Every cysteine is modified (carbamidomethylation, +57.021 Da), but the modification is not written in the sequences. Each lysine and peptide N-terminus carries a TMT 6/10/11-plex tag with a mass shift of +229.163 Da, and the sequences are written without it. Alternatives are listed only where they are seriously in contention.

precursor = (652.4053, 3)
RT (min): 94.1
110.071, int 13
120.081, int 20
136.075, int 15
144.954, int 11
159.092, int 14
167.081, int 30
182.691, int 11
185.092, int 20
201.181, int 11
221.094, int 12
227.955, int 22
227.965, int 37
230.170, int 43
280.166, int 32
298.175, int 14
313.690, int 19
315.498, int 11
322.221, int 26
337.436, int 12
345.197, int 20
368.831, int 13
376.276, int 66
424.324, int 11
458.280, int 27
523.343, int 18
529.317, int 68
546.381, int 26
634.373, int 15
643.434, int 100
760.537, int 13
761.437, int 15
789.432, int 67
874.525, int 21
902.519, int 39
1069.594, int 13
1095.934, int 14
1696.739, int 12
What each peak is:
643.434 → y4
529.317 → b3
789.432 → b5
376.276 → y1
230.170 → intact tag
902.519 → b6
280.166 → internal LPS-H2O
167.081 → internal PS-H2O
458.280 → b2
546.381 → y3
322.221 → y4 2+
874.525 → a6
185.092 → internal PS
345.197 → b1
761.437 → a5
136.075 → imm. Y
298.175 → internal LPS
Peptide: DLAPYLPSIIPGLK - 99%
Molecular formula: C88[13C]8H157N17[15N]2O23; Calculated mass: 1954.1909 Da; Cleavages seen: 8 of 13; From protein: Lethal (3) 80Fj, isoform A (l(3)80Fj, Q7PLL6); Location: 1608-1621; Neutral mass: 1954.194 Da

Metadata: organism=Drosophila melanogaster. Sample conditions: material: embryos; time: 18-24 h after egg laying; extract: anti-HA immunoprecipitation; mixed conditions: BRWD3-HA IP and Oregon-R control IP, 3 replicates each. Protease: trypsin. How were the spectra acquired? On Orbitrap Fusion, using HCD.